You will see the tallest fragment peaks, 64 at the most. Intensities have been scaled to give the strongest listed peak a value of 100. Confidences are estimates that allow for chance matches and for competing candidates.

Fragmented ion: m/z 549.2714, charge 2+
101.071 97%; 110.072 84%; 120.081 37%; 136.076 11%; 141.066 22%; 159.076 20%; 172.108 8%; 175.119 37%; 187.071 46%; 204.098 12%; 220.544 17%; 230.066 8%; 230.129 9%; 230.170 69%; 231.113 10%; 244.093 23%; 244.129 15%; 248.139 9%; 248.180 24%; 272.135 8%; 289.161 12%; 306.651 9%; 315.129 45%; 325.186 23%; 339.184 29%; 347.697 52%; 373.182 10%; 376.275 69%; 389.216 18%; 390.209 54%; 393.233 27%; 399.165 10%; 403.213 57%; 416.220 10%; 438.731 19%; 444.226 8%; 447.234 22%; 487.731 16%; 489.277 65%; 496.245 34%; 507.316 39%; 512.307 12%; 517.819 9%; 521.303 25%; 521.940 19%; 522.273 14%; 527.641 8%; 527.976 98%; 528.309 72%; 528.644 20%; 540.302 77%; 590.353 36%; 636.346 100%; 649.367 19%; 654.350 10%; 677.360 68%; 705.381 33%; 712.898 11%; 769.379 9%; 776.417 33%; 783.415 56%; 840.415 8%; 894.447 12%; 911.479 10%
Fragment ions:
  175.119 y1 +R
  289.161 y2 +N
  390.209 y3 +T
  489.277 y4 +V
  636.346 y5 +F
  783.415 y6 +F
  911.479 y7 +Q
  187.071 b2 +AD
  315.129 b3 +Q
  272.135 y2-NH3
  373.182 y3-NH3
  894.447 y7-NH3
  447.234 y7-H2O++
  159.076 a2
  522.273 int(QFFV)
  101.071 Imm-Q
  120.081 Imm-F
Ranked matches: {"ADQFFVTNR": "confident, 99%"}
Error: -1.7 ppm
Bond coverage: 7 of 8
Taxon: Oceanidesulfovibrio marinus
Observed mass: 1096.528 Da
Stretches of unproven order: A1-D2

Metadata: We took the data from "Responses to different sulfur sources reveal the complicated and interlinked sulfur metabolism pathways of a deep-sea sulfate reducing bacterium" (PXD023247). The sample was prepared from Oceanidesulfovibrio marinus. Sample conditions: run type: fraction series; strain: CS1; material: cells. The proteins underwent trypsin digestion. Instrument used: Q Exactive Plus. Fragmentation used: HCD.